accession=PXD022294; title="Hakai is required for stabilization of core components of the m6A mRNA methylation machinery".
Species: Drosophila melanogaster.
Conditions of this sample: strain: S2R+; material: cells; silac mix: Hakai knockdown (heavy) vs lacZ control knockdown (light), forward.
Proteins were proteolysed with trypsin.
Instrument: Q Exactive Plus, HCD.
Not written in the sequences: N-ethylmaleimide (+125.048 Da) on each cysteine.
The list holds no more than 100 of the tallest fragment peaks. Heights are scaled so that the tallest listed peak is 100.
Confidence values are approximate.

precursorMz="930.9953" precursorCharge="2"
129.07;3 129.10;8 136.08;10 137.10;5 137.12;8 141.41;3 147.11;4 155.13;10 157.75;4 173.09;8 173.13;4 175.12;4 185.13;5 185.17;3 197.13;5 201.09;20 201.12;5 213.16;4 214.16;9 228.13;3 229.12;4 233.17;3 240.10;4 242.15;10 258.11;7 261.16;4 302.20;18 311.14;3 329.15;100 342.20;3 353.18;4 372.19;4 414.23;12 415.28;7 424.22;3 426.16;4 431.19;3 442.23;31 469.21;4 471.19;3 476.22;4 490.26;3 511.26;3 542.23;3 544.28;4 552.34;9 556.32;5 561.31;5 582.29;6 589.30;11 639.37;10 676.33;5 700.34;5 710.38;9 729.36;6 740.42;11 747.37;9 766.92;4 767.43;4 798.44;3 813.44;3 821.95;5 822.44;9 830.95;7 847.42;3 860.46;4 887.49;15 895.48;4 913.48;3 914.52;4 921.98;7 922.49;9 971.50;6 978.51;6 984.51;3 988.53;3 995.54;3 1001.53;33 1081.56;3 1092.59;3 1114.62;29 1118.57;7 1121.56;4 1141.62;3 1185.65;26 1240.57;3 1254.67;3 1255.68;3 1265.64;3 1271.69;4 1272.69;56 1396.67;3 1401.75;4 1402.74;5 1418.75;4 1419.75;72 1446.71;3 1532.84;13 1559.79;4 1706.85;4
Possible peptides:
- AEQIFSALNFTSHIFK[Label:13C(6)15N(2)], 99%
PTMs: a heavy SILAC label on K16
Monoisotopic mass: 1859.9661 Da
Matched intensity: 78%
Bonds covered: 15 of 15
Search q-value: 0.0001
Source protein: Replication protein A 70 kDa DNA-binding subunit (RPA1, Q24492)
Location: 541-556
Organism: Drosophila melanogaster
Precursor neutral mass: 1859.976 Da
Order taken from the database: none
Fragment assignments: 155.13 y1; 302.20 y2; 415.28 y3; 552.34 y4; 639.37 y5; 740.42 y6; 887.49 y7; 1001.53 y8; 1114.62 y9; 1185.65 y10; 1272.69 y11; 1419.75 y12; 710.38 y12(2+); 1532.84 y13; 766.92 y13(2+); 830.95 y14(2+); 895.48 y15(2+); 201.09 b2; 329.15 b3; 442.23 b4; 589.30 b5; 676.33 b6; 747.37 b7; 860.46 b8; 1121.56 b10; 1446.71 b13; 1559.79 b14; 1706.85 b15; 137.12 y1-H2O; 984.51 y8-NH3; 1254.67 y11-H2O; 1401.75 y12-H2O; 821.95 y14-H2O(2+); 822.44 y14-NH3(2+); 311.14 b3-H2O; 424.22 b4-H2O; 729.36 b7-H2O; 173.09 a2; 414.23 a4; 561.31 a5; 921.98 precursor-H2O(2+); 922.49 precursor-NH3(2+); 185.13 internal-AL; 214.16 internal-QI-CO; 228.13 internal-LN; 233.17 internal-IF-CO; 240.10 internal-EQ-H2O; 242.15 internal-QI; 258.11 internal-EQ; 261.16 internal-IF; 767.43 y13(2+) 13C; 1255.68 y11-H2O 13C; 1402.74 y12-H2O 13C